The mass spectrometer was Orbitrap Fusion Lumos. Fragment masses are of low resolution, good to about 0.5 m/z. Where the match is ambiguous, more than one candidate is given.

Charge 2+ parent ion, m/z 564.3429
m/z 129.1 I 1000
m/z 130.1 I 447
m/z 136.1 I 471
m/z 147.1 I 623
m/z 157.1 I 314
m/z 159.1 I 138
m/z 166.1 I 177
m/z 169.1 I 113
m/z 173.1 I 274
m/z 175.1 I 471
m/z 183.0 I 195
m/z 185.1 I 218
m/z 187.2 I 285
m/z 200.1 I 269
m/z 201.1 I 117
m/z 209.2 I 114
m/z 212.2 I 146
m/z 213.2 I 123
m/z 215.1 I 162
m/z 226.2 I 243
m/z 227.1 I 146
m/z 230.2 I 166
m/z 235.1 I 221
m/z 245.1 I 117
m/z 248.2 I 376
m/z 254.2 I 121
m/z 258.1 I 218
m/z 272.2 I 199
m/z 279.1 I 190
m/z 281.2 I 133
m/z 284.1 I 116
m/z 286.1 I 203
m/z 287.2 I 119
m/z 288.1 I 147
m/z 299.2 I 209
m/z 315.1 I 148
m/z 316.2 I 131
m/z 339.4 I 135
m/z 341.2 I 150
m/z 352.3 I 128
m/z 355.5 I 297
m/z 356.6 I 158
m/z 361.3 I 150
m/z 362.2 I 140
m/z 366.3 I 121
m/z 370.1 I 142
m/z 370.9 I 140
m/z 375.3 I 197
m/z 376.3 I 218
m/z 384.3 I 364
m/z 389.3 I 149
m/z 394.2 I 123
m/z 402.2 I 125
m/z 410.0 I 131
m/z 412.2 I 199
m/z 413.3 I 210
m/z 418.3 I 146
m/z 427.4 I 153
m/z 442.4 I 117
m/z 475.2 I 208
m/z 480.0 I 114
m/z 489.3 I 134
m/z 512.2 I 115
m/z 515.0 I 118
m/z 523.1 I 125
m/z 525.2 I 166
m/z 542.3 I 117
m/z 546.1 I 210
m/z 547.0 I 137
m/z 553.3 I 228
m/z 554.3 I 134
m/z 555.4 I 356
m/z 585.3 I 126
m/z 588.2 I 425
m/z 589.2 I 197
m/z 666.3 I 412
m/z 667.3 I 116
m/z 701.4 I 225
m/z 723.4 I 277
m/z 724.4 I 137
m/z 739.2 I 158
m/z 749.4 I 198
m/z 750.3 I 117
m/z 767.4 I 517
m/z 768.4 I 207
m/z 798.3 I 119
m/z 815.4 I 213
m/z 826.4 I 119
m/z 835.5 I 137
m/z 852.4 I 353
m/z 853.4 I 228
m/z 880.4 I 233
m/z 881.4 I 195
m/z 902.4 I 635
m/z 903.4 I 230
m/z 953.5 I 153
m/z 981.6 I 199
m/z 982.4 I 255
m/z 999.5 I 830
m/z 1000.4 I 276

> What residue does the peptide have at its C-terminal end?
Lysine, symbol K.

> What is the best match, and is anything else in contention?
* RPELGITLTK (confidence 85%)
* (ac)-QKLQLVTQK (confidence 10%)

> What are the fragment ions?
a1 or y1-18	129.1
y1	147.1
a2	226.2
y2-18	230.2
y2	248.2
b2	254.2
y3	361.3
b3-17	366.3
b7(2+)	384.3
b5	553.3
prec-18(2+)	555.4
b6	666.3
b6 iso1	667.3
b7-18	749.4
b7-18 iso1	750.3
b7	767.4
b7 iso1	768.4
b8	880.4
b9	981.6

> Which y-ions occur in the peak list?
y1, y2 and y3.